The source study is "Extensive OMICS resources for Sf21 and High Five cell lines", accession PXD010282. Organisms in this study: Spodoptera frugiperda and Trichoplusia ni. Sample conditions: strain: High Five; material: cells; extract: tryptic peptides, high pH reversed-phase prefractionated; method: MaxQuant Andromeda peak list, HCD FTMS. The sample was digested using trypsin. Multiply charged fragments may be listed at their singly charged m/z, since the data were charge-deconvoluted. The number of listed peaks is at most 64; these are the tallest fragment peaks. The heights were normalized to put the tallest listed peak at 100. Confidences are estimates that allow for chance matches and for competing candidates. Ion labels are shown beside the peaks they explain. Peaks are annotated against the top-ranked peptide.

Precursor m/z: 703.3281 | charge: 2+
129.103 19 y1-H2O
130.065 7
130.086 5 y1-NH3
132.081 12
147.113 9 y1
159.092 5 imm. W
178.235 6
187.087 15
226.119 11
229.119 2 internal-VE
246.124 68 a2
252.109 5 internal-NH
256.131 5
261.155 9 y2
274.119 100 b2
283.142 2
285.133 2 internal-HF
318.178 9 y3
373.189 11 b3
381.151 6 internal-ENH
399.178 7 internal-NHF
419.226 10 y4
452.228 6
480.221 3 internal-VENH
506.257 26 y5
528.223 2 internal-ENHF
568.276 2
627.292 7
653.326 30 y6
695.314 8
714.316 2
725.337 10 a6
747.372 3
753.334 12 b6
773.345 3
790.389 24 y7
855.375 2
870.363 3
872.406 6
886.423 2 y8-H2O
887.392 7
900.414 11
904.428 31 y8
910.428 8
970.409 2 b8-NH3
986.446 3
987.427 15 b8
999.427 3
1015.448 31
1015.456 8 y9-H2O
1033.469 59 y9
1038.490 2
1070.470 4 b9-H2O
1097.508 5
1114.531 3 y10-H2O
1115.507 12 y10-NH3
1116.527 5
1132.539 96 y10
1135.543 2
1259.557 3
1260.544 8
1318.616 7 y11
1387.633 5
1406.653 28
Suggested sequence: SWVENHFSTGNK (0.99)
Mods: none
Chemical formula: C62H88N18O20
Intensity explained: 74%
Bonds covered: 11 of 11
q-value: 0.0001
From protein: Nardilysin-like isoform X1 (LOC113503180, A0A7E5WKF1)
Protein positions: 1091-1102
Organism: Trichoplusia ni
Precursor neutral mass: 1404.642 Da
Order not shown by the fragments: none